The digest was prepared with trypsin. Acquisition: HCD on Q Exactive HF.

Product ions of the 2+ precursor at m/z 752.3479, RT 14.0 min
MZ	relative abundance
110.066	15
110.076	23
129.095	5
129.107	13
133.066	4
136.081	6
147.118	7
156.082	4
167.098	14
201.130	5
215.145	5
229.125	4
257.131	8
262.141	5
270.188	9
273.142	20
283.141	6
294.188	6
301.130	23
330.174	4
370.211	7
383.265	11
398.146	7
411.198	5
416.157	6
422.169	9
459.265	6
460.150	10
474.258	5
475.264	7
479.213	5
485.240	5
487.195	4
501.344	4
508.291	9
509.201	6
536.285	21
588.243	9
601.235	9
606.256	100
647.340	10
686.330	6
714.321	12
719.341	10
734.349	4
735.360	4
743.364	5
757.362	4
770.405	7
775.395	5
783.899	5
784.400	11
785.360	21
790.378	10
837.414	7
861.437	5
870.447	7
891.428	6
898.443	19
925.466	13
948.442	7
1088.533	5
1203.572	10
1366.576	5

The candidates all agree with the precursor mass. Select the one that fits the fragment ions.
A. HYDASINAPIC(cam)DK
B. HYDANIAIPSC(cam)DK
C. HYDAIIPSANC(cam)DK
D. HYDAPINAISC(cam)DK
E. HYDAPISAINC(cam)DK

Result: B, HYDANIAIPSC(cam)DK. Match counts for b and y ions: 7 for A, 15 for B, 7 for C, 8 for D and 7 for E.

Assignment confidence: high
Assignments:
m/z 262.141: y2
m/z 422.169: y3
m/z 509.201: y4
m/z 606.256: y5
m/z 719.341: y6
m/z 790.378: y7
m/z 1088.533: y10
m/z 1203.572: y11
m/z 301.130: b2
m/z 416.157: b3
m/z 487.195: b4
m/z 601.235: b5
m/z 714.321: b6
m/z 785.360: b7
m/z 898.443: b8
m/z 588.243: y5-H2O
m/z 398.146: b3-H2O
m/z 686.330: a6
m/z 757.362: a7
m/z 870.447: a8
m/z 370.211: ANIA internal
m/z 460.150: PSC(cam)D internal